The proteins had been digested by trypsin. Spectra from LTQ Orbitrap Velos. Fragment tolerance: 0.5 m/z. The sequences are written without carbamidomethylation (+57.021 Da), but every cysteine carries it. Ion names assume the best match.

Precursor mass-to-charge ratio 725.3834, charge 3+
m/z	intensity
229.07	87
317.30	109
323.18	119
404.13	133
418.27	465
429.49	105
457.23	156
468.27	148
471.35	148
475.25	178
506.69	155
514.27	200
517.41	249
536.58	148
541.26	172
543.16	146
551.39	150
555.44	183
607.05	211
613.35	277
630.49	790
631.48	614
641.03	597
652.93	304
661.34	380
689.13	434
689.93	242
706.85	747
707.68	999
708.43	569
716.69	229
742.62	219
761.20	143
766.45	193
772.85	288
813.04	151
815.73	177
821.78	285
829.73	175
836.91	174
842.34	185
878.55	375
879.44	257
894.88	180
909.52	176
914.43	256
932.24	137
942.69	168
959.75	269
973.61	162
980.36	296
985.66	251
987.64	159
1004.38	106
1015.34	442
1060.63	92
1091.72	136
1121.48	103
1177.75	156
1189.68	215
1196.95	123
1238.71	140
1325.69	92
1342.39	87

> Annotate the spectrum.
y_3 at 317.30 | y_4 at 418.27 | y_5 at 517.41 | y_6 at 630.49 | y_8 2+ at 429.49 | y_9 at 985.66 | y_13 2+ at 707.68 | y_18 2+ at 987.64 | b_10 at 1060.63 | b_11 at 1189.68 | b_15 2+ at 829.73 | b_5-H2O at 514.27 | b_6-H2O or y_6-NH3 at 613.35 | b_14 2+ or y_14 2+ at 772.85

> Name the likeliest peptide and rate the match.
EAPSFVEQATEQQVLVTGIK (prob. 0.99)

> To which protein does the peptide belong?
ATP synthase subunit beta (POPTR_010G116600, B9HWA2, Populus trichocarpa), residues 196 to 215 (other genes whose proteins hold it: 3).